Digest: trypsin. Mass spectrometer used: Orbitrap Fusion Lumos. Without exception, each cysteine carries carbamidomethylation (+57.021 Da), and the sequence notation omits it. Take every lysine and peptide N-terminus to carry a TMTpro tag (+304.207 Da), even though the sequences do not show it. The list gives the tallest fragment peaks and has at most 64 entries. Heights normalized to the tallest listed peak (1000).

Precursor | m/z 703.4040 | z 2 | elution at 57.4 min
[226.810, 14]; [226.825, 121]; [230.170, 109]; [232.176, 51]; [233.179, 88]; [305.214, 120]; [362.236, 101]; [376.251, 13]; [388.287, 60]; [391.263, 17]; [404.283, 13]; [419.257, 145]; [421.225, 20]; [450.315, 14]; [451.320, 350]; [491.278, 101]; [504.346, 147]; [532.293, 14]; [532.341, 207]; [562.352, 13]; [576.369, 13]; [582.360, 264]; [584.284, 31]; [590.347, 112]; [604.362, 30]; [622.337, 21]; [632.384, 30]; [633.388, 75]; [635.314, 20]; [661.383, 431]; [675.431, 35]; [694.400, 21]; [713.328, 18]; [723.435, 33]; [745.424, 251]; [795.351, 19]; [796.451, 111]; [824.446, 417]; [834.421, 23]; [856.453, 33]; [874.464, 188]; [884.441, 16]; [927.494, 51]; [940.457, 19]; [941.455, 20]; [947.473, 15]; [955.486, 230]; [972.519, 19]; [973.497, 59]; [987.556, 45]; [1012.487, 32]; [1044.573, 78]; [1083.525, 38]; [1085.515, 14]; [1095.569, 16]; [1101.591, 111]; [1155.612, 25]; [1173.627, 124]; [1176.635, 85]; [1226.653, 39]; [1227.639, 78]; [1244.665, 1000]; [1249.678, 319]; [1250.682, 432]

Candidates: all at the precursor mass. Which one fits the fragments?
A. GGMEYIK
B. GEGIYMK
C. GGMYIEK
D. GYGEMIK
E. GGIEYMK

GGIEYMK (E).

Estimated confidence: confident, 99%
Peak labels:
305.214  intact tag
362.236  b1
391.263  a2
419.257  b2
451.320  y1
504.346  a3
532.341  b3
582.360  y2
633.388  a4
661.383  b4
694.400  precursor-H2O 2+
745.424  y3
796.451  a5
824.446  b5
856.453  y4-H2O
874.464  y4
927.494  a6
955.486  b6
987.556  y5
1044.573  y6